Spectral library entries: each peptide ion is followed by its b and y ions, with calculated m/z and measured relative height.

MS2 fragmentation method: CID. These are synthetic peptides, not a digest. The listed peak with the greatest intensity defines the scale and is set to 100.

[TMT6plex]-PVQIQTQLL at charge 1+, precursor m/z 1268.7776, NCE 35
• 426.291  8% b2
• 554.350  32% b3
• 667.434  28% b4
• 795.493  41% b5
• 896.540  26% b6
• 1024.599  84% b7
• 1137.683  100% b8

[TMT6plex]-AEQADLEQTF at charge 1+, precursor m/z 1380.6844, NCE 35
• 430.250  7% b2
• 558.308  13% b3
• 629.346  13% b4
• 744.373  100% b5
• 857.457  42% b6
• 986.499  83% b7
• 1114.558  74% b8
• 1215.605  45% b9

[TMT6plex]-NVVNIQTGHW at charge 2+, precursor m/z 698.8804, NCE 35
• 205.097  1% y1
• 342.156  18% y2
• 344.213  7% b1
• 399.178  8% y3
• 443.282  11% b2
• 477.743  2% y8++
• 500.225  23% y4
• 527.277  2% y9++
• 542.350  18% b3
• 596.835  100% b9++
• 628.284  8% y5
• 656.393  30% b4
• 741.368  8% y6
• 769.477  33% b5
• 855.411  8% y7
• 897.536  52% b6
• 954.479  9% y8
• 998.583  31% b7
• 1053.548  3% y9
• 1055.605  63% b8
• 1192.664  3% b9

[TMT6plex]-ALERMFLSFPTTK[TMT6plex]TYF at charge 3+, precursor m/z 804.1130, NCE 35
• 301.207  6% b1
• 329.150  6% y2
• 350.221  11% b4++
• 394.231  2% y4++
• 414.291  6% b2
• 415.741  3% b5++
• 430.197  3% y3
• 444.755  3% y5++
• 489.276  9% b6++
• 543.334  27% b3
• 545.818  12% b7++
• 589.334  44% b8++
• 617.339  6% y8++
• 660.855  20% y9++
• 662.868  73% b9++
• 699.435  12% b4
• 711.394  32% b10++
• 717.398  8% y10++
• 761.918  23% b11++
• 787.455  26% y4
• 790.932  9% y11++
• 812.442  6% b12++
• 830.476  2% b5
• 856.452  3% y12++
• 888.503  21% y5
• 934.503  24% y13++
• 977.544  14% b6
• 989.551  26% y6
• 991.071  29% b13++
• 999.024  8% y14++
• 1041.595  6% b14++
• 1055.566  27% y15++
• 1086.603  100% y7
• 1090.628  24% b7
• 1123.126  3% b15++
• 1177.660  14% b8
• 1233.672  9% y8
• 1320.704  11% y9
• 1324.729  24% b9
• 1433.788  2% y10
• 1580.856  3% y11
• 1623.877  2% b12
• 1711.897  2% y12

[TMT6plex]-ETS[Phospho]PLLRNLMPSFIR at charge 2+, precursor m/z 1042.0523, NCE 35
• 359.213  14% b1
• 432.244  4% y7++
• 435.271  5% y3
• 460.260  11% b2
• 489.265  2% y8++
• 567.316  4% y9++
• 610.816  3% b8++
• 619.356  51% y5
• 623.858  3% y10++
• 627.259  3% b3
• 667.358  8% b9++
• 680.400  4% y11++
• 724.312  3% b4
• 728.927  89% y12++
• 732.878  11% b10++
• 750.397  31% y6
• 781.404  6% b11++
• 812.426  8% y13++
• 824.920  9% b12++
• 837.396  21% b5
• 862.950  8% y14++
• 863.481  23% y7
• 898.454  21% b13++
• 950.480  37% b6
• 954.996  40% b14++
• 977.524  91% y8
• 1106.581  16% b7
• 1133.625  29% y9
• 1220.624  9% b8
• 1246.709  22% y10
• 1333.708  22% b9
• 1359.793  2% y11
• 1456.846  100% y12
• 1464.748  36% b10
• 1623.844  4% y13
• 1648.833  1% b12
• 1724.892  7% y14
• 1908.986  11% b14

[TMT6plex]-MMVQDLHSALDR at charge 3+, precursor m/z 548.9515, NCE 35
• 175.119  13% y1
• 290.146  2% y2
• 349.683  38% y6++
• 361.211  5% b1
• 403.230  6% y3
• 406.225  55% y7++
• 463.738  6% y8++
• 474.267  24% y4
• 492.251  18% b2
• 527.767  12% y9++
• 542.778  33% b7++
• 561.299  91% y5
• 577.302  8% y10++
• 586.294  22% b8++
• 591.320  19% b3
• 621.812  5% b9++
• 642.822  10% y11++
• 678.354  9% b10++
• 698.358  40% y6
• 719.378  7% b4
• 735.868  52% b11++
• 811.442  3% y7
• 834.405  100% b5
• 926.469  4% y8
• 947.489  42% b6

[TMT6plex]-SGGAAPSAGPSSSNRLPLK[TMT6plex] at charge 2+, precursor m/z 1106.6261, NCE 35
• 317.202  1% b1
• 374.224  5% b2
• 376.276  12% y1
• 431.245  17% b3
• 489.360  2% y2
• 502.282  41% b4
• 573.319  50% b5
• 586.413  30% y3
• 615.872  1% y9++
• 664.398  3% y10++
• 670.372  3% b6
• 692.909  4% y11++
• 699.497  11% y4
• 728.428  5% y12++
• 757.404  26% b7
• 771.944  2% y13++
• 813.924  9% b16++
• 820.470  42% y14++
• 828.441  19% b8
• 855.598  19% y5
• 862.450  4% b17++
• 885.463  17% b9
• 891.507  5% y16++
• 918.992  16% b18++
• 920.018  10% y17++
• 948.529  13% y18++
• 969.641  5% y6
• 1056.673  13% y7
• 1069.548  6% b11
• 1143.705  7% y8
• 1156.580  5% b12
• 1230.737  3% y9
• 1243.612  4% b13
• 1327.790  22% y10
• 1357.655  5% b14
• 1384.811  40% y11
• 1455.848  15% y12
• 1513.756  16% b15
• 1542.880  8% y13
• 1626.840  26% b16
• 1639.933  100% y14
• 1710.970  16% y15
• 1782.007  3% y16
• 1836.977  15% b18
• 1839.029  5% y17
• 1896.050  9% y18

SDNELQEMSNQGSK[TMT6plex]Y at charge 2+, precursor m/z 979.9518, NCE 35
• 446.152  3% b4
• 539.339  18% y2
• 559.236  8% b5
• 572.287  2% y8++
• 626.371  17% y3
• 636.808  2% y9++
• 683.393  65% y4
• 687.294  12% b6
• 700.838  12% y10++
• 757.380  12% y11++
• 811.451  25% y5
• 816.337  36% b7
• 821.901  8% y12++
• 878.922  13% y13++
• 889.415  87% b14++
• 925.494  33% y6
• 936.436  16% y14++
• 947.378  100% b8
• 1012.526  73% y7
• 1034.410  11% b9
• 1143.567  56% y8
• 1148.452  7% b10
• 1272.609  42% y9
• 1276.511  21% b11
• 1333.532  9% b12
• 1400.668  22% y10
• 1420.564  5% b13
• 1513.752  5% y11

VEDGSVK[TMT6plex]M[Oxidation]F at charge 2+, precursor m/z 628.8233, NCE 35
• 229.118  7% b2
• 313.122  27% y2
• 344.145  10% b3
• 385.228  4% y4++
• 401.167  7% b4
• 428.744  5% y5++
• 457.254  7% y6++
• 472.766  10% b7++
• 488.199  14% b5
• 514.768  61% y7++
• 546.284  100% b8++
• 579.289  16% y8++
• 587.267  29% b6
• 670.380  84% y3
• 769.448  24% y4
• 856.480  9% y5
• 913.501  17% y6
• 944.525  43% b7
• 1028.528  27% y7

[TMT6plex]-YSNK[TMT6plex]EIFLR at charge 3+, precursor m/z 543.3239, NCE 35
• 175.119  12% y1
• 288.203  2% y2
• 393.234  5% b1
• 435.271  3% y3
• 476.287  13% b4++
• 480.266  2% b2
• 517.832  5% y6++
• 548.355  13% y4
• 574.853  4% y7++
• 594.308  2% b3
• 597.350  64% b6++
• 618.369  16% y8++
• 670.884  100% b7++
• 677.398  2% y5
• 727.426  77% b8++